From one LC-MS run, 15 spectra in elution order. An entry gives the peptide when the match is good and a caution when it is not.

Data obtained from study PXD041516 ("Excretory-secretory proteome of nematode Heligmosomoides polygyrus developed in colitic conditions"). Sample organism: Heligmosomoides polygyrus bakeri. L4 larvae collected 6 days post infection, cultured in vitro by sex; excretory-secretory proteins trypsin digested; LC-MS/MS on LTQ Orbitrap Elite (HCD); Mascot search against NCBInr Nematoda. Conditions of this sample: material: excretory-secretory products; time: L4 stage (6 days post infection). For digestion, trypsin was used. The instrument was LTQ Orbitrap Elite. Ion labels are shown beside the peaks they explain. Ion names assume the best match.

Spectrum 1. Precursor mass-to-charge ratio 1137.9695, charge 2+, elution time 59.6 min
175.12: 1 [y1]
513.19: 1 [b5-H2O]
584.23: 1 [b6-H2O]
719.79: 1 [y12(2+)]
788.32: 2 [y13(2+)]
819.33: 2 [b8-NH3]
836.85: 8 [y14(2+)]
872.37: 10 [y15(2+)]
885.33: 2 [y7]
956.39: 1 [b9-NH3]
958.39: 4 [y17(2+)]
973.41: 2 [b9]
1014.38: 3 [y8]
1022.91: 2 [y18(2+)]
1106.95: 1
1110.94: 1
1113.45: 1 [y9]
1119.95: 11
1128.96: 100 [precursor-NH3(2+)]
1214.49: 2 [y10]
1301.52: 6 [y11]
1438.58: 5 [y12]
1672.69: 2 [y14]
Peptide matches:
1. QTEGDAPHHSTVEFNC(mmts)GNER via the M+1 peak (very high)
Theoretical neutral mass: 2272.9226 Da; Explained intensity: 92%; Backbone bonds with an ion: 12 of 19; Order not shown by the fragments: Q1-T2, G4-D5, F14-E19

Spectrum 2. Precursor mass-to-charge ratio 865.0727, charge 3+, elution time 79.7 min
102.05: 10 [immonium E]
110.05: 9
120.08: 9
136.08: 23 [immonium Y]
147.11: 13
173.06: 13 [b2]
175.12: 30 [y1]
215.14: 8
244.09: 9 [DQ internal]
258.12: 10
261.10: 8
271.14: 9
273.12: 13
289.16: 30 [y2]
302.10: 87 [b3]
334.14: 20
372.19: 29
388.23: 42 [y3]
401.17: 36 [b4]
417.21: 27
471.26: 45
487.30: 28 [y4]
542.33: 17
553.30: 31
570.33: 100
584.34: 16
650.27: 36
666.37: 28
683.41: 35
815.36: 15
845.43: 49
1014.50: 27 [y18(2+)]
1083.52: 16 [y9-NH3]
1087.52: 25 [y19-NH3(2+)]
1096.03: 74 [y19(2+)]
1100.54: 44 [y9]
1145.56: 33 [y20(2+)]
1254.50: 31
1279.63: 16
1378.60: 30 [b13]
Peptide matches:
1. DGEVYIGGHGTEYIDQNQQVVNR via the M+2 peak (high)
Theoretical neutral mass: 2590.2048 Da; Explained intensity: 49%; Backbone bonds with an ion: 10 of 22; Order not shown by the fragments: D1-G2, I6-Y13, D15-Q19

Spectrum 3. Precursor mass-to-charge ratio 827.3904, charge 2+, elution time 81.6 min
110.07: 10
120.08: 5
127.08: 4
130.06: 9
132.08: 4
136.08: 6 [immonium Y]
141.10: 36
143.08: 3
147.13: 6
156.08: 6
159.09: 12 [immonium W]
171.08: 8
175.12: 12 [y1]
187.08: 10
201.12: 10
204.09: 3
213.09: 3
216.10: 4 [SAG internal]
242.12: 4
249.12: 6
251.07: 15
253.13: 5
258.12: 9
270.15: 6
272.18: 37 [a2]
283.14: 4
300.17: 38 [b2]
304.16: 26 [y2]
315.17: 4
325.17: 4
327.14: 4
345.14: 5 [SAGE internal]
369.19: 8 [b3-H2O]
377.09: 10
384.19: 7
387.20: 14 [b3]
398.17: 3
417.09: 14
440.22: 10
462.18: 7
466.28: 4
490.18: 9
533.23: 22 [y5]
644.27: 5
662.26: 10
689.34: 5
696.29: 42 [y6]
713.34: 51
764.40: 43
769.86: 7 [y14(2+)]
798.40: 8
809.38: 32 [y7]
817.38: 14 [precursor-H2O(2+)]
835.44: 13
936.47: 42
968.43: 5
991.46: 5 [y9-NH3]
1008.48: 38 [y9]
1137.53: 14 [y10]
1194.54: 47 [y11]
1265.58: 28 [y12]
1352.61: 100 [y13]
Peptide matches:
1. IWSAGEAQIYGGDER via the M+2 peak (very high)
Theoretical neutral mass: 1650.7638 Da; Explained intensity: 55%; Backbone bonds with an ion: 11 of 14; Order not shown by the fragments: A7-Q8, G11-D13

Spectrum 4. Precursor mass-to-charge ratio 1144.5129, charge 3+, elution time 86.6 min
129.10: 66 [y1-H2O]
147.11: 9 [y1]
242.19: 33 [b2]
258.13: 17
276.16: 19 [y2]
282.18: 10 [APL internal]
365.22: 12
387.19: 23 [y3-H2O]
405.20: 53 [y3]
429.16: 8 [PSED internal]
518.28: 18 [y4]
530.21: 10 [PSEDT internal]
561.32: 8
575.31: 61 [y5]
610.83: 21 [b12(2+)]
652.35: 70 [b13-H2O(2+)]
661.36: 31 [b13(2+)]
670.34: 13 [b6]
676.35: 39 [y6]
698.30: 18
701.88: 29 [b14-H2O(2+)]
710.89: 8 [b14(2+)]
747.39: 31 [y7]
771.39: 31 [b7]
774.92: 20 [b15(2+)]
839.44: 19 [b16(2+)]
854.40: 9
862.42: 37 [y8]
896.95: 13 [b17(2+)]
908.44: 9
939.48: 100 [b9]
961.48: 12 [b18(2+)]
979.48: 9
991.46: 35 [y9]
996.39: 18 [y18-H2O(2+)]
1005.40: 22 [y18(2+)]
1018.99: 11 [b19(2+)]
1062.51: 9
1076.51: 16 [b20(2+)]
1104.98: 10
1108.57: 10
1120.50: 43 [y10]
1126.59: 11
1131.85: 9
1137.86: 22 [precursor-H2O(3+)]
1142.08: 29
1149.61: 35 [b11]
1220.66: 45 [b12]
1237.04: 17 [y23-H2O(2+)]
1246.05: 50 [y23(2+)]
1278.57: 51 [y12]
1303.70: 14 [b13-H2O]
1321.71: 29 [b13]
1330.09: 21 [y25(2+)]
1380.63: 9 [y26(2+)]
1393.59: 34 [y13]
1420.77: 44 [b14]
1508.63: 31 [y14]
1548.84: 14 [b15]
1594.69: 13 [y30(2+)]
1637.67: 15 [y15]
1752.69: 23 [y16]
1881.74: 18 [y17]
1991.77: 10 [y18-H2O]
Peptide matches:
1. IKPSEDTPAPLATVQEDEDDGTEEDATGIEEK via the M+2 peak (high)
Theoretical neutral mass: 3428.5478 Da; Explained intensity: 90%; Backbone bonds with an ion: 24 of 31; Order not shown by the fragments: I1-K2, P3-D6, P8-A9, P10-L11, G21-T22

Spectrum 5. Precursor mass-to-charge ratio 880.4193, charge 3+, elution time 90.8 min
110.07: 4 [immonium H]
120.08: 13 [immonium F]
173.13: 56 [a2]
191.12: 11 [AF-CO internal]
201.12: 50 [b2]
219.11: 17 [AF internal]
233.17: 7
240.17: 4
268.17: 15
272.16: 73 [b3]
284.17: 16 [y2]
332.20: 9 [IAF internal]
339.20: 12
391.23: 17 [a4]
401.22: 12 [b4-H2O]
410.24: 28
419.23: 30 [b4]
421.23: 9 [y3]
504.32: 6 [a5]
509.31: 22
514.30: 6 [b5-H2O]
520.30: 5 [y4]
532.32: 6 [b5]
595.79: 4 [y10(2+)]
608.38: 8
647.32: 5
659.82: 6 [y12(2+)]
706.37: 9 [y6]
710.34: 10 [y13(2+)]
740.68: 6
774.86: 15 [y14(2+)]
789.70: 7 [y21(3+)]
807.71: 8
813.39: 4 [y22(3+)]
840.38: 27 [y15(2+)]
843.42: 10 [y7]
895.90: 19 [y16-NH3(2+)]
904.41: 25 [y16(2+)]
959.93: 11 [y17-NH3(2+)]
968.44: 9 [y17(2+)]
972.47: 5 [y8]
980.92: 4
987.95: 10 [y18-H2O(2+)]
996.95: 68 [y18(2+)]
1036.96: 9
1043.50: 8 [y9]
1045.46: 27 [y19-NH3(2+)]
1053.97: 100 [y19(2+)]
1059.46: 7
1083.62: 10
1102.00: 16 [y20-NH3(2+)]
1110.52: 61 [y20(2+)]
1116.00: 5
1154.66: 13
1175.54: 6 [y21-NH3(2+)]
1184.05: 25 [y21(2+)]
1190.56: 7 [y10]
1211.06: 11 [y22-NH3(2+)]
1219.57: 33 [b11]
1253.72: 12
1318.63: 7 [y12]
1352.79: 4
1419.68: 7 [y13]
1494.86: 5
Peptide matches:
1. SIAFLNGQQMETGAFAEHGEVHHK via the M+1 peak (very high)
Theoretical neutral mass: 2637.2394 Da; Explained intensity: 83%; Backbone bonds with an ion: 19 of 23; Order not shown by the fragments: S1-I2, G13-A14, G19-E20, H23-K24

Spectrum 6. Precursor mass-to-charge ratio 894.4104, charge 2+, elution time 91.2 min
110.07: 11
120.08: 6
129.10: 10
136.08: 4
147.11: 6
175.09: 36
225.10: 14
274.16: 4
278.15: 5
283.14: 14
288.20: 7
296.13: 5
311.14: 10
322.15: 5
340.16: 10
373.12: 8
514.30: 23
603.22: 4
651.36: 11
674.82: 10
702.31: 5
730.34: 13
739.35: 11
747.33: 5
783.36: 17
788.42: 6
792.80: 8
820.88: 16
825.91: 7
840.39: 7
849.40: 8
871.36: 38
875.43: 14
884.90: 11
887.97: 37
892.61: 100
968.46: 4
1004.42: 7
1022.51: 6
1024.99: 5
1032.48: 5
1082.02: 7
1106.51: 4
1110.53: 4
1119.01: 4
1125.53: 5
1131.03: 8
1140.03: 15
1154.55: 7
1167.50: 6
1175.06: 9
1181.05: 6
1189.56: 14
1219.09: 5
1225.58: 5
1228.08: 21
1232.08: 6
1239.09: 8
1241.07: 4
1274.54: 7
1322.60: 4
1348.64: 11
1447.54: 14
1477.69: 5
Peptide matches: unknown

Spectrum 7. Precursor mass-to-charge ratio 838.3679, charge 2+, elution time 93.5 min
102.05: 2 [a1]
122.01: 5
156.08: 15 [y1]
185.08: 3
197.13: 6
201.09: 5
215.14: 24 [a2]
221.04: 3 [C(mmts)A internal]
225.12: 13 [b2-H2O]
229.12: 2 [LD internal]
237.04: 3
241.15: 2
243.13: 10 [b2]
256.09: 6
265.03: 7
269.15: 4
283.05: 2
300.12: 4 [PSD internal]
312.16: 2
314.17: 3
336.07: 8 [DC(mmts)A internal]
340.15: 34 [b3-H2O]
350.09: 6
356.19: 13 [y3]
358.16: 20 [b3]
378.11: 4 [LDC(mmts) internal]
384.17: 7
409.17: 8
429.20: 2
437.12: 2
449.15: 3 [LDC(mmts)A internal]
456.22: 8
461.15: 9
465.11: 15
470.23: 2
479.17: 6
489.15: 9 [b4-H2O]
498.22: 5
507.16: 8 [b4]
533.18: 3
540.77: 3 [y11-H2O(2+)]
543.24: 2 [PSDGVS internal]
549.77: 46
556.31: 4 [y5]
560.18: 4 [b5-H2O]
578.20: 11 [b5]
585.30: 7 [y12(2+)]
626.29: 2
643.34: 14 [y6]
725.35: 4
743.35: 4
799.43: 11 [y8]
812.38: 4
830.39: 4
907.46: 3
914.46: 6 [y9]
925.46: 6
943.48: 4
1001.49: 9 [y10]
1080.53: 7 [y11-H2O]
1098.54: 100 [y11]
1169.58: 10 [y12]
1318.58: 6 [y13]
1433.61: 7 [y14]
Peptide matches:
1. ELDC(mmts)APSDGVSTVSIH (very high)
Theoretical neutral mass: 1674.7229 Da; Explained intensity: 65%; Backbone bonds with an ion: 11 of 15; Cleavage: one end was not made by the enzyme; Order not shown by the fragments: E1-L2, G9-V10, T12-V13, S14-I15

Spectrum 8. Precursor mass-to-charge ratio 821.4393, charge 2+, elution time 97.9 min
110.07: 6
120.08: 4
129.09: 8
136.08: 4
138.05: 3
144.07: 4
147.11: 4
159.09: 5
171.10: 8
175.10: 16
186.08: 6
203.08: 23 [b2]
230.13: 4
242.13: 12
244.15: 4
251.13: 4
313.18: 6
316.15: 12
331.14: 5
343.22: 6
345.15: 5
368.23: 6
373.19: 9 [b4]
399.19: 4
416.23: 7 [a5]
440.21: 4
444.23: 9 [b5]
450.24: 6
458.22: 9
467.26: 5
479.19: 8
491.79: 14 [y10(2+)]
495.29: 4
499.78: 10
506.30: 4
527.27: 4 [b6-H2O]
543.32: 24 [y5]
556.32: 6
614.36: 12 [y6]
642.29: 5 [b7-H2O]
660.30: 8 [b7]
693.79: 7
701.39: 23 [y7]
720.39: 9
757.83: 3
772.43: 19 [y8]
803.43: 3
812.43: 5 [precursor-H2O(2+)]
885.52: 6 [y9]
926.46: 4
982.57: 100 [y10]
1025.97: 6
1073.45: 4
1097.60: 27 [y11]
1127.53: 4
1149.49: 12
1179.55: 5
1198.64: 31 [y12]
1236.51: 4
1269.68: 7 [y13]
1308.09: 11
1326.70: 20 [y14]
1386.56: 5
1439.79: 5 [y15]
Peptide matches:
1. AMLGATN(deam)PLASAPGTIR (high)
Theoretical neutral mass: 1640.8556 Da; Explained intensity: 57%; Backbone bonds with an ion: 11 of 16; Order not shown by the fragments: A1-M2, P13-R17

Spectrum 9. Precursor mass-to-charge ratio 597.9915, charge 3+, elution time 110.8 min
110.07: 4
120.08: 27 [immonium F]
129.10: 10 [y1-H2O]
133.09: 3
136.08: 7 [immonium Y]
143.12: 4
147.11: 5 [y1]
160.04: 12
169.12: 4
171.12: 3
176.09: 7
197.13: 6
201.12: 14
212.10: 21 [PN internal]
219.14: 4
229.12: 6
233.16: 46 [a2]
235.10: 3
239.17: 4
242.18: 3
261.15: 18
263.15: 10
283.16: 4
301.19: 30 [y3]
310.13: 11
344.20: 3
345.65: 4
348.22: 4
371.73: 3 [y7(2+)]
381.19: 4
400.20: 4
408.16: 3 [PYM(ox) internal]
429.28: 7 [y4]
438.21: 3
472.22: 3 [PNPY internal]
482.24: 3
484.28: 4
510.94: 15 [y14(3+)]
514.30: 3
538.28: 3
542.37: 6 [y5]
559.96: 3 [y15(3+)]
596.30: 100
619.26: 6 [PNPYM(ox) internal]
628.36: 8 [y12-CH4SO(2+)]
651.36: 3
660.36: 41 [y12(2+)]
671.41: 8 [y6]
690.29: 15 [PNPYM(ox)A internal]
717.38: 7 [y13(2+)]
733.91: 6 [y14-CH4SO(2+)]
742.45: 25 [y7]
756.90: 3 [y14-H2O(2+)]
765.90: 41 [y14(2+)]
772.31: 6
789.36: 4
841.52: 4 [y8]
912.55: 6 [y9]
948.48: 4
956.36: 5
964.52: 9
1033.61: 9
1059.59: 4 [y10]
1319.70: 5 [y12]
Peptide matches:
1. IFPNPYM(ox)AVAELKPGK via the M+1 peak (very high)
Theoretical neutral mass: 1789.9437 Da; Explained intensity: 55%; Backbone bonds with an ion: 13 of 15; Order not shown by the fragments: P5-Y6, P14-G15

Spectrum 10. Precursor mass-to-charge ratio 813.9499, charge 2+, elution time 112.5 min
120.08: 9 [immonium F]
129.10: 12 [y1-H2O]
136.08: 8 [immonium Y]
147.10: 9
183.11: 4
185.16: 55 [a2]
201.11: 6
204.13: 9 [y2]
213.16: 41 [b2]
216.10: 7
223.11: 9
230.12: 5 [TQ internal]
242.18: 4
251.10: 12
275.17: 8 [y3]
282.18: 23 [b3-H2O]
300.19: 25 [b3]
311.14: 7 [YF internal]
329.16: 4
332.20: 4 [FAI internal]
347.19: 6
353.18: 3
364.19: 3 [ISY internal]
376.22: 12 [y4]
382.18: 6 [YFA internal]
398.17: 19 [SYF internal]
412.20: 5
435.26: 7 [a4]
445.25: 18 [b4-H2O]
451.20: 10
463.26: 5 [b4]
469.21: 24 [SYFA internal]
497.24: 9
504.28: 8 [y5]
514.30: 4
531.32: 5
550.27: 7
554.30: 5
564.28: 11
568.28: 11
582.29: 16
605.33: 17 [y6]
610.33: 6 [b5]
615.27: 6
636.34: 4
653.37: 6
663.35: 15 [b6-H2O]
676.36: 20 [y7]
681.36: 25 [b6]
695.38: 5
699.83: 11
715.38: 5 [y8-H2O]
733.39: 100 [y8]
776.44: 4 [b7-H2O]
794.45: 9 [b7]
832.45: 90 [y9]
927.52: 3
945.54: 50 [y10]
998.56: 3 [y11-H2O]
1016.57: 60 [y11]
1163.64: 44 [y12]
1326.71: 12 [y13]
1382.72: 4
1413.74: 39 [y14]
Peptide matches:
1. VISYFAIVGATQTAGK via the M+1 peak (very high)
Theoretical neutral mass: 1624.8825 Da; Explained intensity: 81%; Backbone bonds with an ion: 13 of 15; Order not shown by the fragments: V1-I2, G15-K16

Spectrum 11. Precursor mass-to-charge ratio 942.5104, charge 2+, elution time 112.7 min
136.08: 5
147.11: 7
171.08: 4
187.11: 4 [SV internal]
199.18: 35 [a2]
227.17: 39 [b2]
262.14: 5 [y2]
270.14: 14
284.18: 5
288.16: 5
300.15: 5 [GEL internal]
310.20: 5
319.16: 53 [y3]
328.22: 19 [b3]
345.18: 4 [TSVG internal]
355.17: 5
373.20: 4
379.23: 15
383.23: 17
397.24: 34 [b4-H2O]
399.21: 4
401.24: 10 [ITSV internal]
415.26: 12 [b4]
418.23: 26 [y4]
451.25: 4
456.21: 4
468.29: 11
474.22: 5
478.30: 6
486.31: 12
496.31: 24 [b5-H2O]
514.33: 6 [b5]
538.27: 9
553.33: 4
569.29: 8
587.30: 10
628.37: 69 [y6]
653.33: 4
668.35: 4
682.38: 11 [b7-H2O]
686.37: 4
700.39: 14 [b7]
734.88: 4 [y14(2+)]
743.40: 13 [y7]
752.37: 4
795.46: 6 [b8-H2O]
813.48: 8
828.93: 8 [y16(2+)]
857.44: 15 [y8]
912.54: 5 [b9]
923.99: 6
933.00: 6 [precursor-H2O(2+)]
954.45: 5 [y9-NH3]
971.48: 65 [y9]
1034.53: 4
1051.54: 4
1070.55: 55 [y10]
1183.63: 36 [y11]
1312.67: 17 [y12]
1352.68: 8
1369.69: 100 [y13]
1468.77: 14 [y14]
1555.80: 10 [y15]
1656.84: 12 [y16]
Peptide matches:
1. LITSVGELVNNDPIVGDK via the M+1 peak (very high)
Theoretical neutral mass: 1882.0048 Da; Explained intensity: 78%; Backbone bonds with an ion: 14 of 17; Order not shown by the fragments: P13-I14, D17-K18

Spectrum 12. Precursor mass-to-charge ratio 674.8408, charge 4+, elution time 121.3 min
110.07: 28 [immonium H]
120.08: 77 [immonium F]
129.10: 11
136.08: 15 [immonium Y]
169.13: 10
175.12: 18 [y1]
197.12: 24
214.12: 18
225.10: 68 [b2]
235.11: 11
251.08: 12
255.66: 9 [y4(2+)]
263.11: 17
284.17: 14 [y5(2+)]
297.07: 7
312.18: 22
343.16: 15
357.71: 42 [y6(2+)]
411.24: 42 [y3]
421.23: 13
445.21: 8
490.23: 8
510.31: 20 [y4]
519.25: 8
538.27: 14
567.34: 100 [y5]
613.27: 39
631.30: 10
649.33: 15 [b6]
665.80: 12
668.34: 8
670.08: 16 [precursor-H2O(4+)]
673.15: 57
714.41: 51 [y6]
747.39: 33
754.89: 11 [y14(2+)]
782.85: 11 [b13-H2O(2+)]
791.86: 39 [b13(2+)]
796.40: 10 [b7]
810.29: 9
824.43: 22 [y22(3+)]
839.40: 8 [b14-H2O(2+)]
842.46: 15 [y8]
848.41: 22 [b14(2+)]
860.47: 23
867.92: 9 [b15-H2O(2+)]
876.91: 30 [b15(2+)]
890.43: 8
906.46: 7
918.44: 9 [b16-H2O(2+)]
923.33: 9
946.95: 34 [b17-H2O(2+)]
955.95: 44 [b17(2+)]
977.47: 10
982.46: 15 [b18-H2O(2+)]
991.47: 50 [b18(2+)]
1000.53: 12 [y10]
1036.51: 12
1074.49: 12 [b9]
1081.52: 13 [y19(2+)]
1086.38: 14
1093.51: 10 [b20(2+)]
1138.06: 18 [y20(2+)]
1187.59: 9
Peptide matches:
1. HSPVLDFYDIHEEIGTGAFGVVHR via the M+1 peak (very high)
Theoretical neutral mass: 2694.3190 Da; Explained intensity: 67%; Backbone bonds with an ion: 17 of 23; Order not shown by the fragments: H1-S2, P3-V4, Y8-D9, H11-E13, V22-H23

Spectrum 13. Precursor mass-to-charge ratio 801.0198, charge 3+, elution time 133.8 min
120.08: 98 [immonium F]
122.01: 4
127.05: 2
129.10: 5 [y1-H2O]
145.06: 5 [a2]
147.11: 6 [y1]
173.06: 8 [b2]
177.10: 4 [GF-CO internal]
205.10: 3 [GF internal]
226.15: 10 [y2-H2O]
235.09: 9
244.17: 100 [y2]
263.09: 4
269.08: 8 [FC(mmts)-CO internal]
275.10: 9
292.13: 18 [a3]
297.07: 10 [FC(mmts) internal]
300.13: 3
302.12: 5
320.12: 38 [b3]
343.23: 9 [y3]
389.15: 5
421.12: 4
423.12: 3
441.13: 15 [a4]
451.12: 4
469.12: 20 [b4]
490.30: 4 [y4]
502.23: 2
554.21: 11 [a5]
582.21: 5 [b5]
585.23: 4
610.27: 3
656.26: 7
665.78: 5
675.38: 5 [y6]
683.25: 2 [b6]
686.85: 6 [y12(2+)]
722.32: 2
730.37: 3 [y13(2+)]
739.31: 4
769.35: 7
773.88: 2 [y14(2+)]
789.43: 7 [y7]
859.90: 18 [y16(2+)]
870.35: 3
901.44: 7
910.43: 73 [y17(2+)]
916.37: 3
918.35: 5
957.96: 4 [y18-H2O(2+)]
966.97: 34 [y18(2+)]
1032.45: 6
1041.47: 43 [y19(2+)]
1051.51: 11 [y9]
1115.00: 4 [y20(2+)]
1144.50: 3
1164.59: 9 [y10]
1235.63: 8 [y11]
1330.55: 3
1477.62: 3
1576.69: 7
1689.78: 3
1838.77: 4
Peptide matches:
1. N(deam)GFC(mmts)ITDGSSHALC(mmts)LNGQFVPK (very high)
Theoretical neutral mass: 2400.0371 Da; Explained intensity: 82%; Backbone bonds with an ion: 17 of 21; Order not shown by the fragments: N1-G2, D7-G8, C14-L15, G17-Q18

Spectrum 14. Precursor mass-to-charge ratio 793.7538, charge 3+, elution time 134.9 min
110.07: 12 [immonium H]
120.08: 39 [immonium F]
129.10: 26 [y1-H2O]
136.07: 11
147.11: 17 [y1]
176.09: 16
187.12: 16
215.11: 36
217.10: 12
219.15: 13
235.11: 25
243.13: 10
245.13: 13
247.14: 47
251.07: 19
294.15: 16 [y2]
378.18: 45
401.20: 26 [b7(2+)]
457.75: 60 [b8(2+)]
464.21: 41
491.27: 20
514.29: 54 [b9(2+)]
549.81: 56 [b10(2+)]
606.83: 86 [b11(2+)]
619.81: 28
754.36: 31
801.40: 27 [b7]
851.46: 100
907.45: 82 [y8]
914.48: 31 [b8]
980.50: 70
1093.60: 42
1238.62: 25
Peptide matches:
1. N(deam)GLHHQILLANFLAQTEALM(ox)K (moderate)
2. NGLHHQ(deam)ILLANFLAQTEALM(ox)K (very low)
Localization is not certain.

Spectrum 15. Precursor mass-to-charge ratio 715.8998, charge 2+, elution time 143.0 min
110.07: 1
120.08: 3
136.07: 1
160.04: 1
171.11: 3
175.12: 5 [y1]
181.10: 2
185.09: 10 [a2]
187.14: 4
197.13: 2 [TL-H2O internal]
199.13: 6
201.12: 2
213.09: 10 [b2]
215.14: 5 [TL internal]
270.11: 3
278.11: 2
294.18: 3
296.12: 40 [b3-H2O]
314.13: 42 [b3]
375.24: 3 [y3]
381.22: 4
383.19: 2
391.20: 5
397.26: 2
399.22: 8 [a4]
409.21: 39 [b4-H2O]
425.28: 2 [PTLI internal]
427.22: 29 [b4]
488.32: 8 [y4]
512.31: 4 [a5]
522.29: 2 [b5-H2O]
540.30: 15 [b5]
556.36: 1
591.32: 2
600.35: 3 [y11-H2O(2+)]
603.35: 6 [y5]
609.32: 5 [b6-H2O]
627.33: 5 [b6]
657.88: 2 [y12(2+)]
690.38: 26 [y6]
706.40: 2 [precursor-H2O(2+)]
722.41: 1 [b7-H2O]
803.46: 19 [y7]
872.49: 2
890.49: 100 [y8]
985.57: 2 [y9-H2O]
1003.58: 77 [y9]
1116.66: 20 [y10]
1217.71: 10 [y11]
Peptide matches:
1. DPTLISISDILSR via the M+1 peak (very high)
Theoretical neutral mass: 1428.7824 Da; Explained intensity: 91%; Backbone bonds with an ion: 11 of 12; Order not shown by the fragments: L11-S12